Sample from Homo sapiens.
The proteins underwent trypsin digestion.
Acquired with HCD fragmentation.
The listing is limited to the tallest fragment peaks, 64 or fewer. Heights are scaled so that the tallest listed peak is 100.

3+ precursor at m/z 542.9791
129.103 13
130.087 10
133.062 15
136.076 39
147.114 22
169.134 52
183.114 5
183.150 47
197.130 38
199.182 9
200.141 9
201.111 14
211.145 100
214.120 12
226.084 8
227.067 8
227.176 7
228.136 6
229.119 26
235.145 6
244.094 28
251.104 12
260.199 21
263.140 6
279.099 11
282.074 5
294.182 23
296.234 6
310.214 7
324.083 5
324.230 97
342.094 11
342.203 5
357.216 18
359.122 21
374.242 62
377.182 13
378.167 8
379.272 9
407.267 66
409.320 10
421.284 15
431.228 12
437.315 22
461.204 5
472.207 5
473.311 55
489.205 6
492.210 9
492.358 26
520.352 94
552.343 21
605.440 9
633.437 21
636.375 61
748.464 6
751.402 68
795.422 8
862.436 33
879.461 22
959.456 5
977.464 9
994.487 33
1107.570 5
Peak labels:
147.114 y1
260.199 y2
374.242 y3
473.311 y4
636.375 y5
751.402 y6
879.461 y7
994.487 y8
1107.570 y9
197.130 b2
294.182 b3
407.267 b4
520.352 b5
633.437 b6
748.464 b7
129.103 y1-H2O
130.087 y1-NH3
357.216 y3-NH3
862.436 y7-NH3
431.228 y7-H2O^2
977.464 y8-NH3
169.134 a2
379.272 a4
492.358 a5
605.440 a6
183.150 internal PL-CO
199.182 internal LL-CO
200.141 internal NL-CO
211.145 internal PL
214.120 internal VN
227.176 internal LL
228.136 internal NL
229.119 internal LD
235.145 internal YV-CO
244.094 internal DQ
251.104 internal DY-CO
263.140 internal YV
279.099 internal DY
310.214 internal VPL
324.230 internal PLL
342.203 internal LLD
359.122 internal DQD
377.182 internal YVN
378.167 internal DYV
437.315 internal PLLL
472.207 internal LDQD
492.210 internal DYVN
552.343 internal PLLLD
136.076 Imm-Y
Proposed peptides:
* PVPLLLDQDYVNLK, 0.99
Chemical formula: C76H123N17O22 | Precursor mass error: +7.7 ppm | Residues whose order the peaks leave open: P1-V2